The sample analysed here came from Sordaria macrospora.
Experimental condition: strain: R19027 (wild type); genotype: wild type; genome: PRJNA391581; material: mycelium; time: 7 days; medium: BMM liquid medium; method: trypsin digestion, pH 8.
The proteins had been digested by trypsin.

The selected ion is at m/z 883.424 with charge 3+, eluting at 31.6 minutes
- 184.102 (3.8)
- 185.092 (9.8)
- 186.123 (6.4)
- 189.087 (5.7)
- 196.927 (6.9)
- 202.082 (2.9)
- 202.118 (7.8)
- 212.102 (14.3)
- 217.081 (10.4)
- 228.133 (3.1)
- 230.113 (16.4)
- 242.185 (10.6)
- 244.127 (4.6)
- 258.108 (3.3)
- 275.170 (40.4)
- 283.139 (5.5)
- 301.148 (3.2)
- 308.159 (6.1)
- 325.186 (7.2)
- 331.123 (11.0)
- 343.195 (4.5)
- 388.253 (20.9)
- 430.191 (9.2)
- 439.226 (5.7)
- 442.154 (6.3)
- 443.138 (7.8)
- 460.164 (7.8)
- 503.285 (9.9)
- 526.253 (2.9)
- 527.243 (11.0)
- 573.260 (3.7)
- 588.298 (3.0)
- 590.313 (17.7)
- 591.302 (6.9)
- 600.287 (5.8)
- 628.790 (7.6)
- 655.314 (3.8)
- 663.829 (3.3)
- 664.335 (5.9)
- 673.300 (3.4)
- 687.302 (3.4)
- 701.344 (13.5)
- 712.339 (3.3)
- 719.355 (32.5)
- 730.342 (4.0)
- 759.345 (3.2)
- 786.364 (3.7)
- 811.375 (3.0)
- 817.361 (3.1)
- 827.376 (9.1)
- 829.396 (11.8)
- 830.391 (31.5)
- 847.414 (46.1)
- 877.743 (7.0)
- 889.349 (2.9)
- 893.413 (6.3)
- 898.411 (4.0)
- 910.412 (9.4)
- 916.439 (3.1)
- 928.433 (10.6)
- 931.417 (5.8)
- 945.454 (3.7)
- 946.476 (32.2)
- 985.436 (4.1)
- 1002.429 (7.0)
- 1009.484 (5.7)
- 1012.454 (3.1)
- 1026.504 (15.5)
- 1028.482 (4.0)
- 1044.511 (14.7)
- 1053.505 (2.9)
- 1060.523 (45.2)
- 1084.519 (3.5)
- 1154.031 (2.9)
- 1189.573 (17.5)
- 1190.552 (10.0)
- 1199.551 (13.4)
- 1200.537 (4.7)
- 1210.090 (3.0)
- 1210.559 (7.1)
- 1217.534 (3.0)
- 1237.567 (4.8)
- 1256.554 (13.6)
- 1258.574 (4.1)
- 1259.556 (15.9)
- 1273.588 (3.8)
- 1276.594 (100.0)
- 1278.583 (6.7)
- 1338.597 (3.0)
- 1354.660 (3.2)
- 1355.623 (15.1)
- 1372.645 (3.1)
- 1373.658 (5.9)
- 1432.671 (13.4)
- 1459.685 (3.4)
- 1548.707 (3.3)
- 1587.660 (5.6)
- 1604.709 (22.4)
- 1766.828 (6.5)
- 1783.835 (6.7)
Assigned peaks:
mz,ion
275.170,y2 +KQ
388.253,y3 +L
503.285,y4 +D
590.313,y5 +S
719.355,y6 +E
847.414,y7 +Q
946.476,y8 +V
1060.523,y9 +N
1189.573,y10 +E
1276.594,y11 +S
1432.671,y13 +GV
1604.709,y15 +GN(+0.98)
1210.090,y23^2
230.113,b2 +QT
343.195,b3 +I
945.454,b9
1273.588,b13
1372.645,b14 +V
1459.685,b15 +S
730.342,b15^2
701.344,y6-H2O
829.396,y7-H2O
830.391,y7-NH3
1258.574,y11-H2O
1259.556,y11-NH3
1044.511,y20-NH3^2
212.102,b2-H2O
325.186,b3-H2O
439.226,b4-H2O
526.253,b5-H2O
527.243,b5-NH3
827.376,b8-NH3
928.433,b9-NH3
1026.504,b10-H2O
1084.519,b11-NH3
1199.551,b12-NH3
600.287,b12-NH3^2
1256.554,b13-NH3
628.790,b13-NH3^2
1354.660,b14-H2O
1355.623,b14-NH3
786.364,b16-NH3^2
1783.835,b18-H2O
202.118,a2
877.743,precursor-NH3^3
186.123,int(GK)
189.087,int(DT-CO)
202.082,int(NS)
217.081,int(DT)
228.133,int(IN)
242.185,int(LK)
244.127,int(KD)
258.108,int(QE)
301.148,int(GKD)
331.123,int(SEN)
430.191,int(VSEN)
460.164,int(QESD)
Best candidate: QTINSGKDTVGN(+0.98)GVSENVQESDLKQ
Estimated probability: 95%
Chemical formula: C107H178N32O46
Theoretical neutral mass: 2647.2573 Da
Source protein: Chorismate synthase (SMACR_04156, A0A8S8ZSF5)
Protein's organism: Sordaria macrospora
Observed mass: 2647.250 Da
Stretches of unproven order: Q1-T2, N4-T9, G11-N12, K24-Q25